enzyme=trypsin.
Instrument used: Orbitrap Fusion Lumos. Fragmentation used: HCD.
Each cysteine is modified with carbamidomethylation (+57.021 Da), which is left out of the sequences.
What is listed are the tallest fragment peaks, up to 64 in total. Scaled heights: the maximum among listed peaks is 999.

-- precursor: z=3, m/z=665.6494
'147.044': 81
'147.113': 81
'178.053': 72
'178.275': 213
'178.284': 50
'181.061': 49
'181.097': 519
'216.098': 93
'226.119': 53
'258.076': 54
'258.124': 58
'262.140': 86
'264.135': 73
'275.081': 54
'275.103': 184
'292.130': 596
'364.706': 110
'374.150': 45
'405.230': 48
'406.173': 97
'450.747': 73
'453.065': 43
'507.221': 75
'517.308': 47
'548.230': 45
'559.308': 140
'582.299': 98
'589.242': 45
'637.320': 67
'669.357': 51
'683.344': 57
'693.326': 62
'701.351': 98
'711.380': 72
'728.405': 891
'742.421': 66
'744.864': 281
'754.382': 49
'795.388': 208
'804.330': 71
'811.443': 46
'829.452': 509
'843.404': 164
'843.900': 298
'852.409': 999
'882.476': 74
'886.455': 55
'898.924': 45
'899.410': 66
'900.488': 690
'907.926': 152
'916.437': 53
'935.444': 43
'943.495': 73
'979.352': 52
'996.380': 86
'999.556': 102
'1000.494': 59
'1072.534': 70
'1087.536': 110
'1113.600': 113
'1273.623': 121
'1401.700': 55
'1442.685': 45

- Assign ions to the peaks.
  852.409	y15++
728.405	y6
900.488	y8
292.130	b2
829.452	y7
843.900	y15-NH3++
744.864	y13++
795.388	y14++
275.103	b2-NH3
843.404	y15-H2O++
907.926	y16-NH3++
1273.623	y11
1113.600	y10
364.706	y6++
999.556	y9
582.299	int PNRVD
701.351	y12++
406.173	b3
216.098	int NT
262.140	y2
996.380	b8
147.113	y1
507.221	b4
882.476	y8-H2O
450.747	y8++
264.135	a2
711.380	y6-NH3
637.320	y11++
1401.700	y12
275.081	int CN
916.437	y16++
979.352	b8-NH3
517.308	y4
811.443	y7-H2O
374.150	int CNV

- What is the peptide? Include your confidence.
  YQNTSQCNVATPNRVDK (very strong, 99%)

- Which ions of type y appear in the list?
  y1, y2, y4, y6, y7, y8, y9, y10, y11, y12, y13, y14, y15 and y16.

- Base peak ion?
  The m/z 852.409 peak is y15++, meaning the last 15 residues (NTSQCNVATPNRVDK), charge 2+.

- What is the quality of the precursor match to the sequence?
  m/z calculated: 665.6498. Resulting error: -0.6 ppm.

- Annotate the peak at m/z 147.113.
  The peak at m/z 147.113 is assigned to y1, which represents the last residue (K), charge 1+.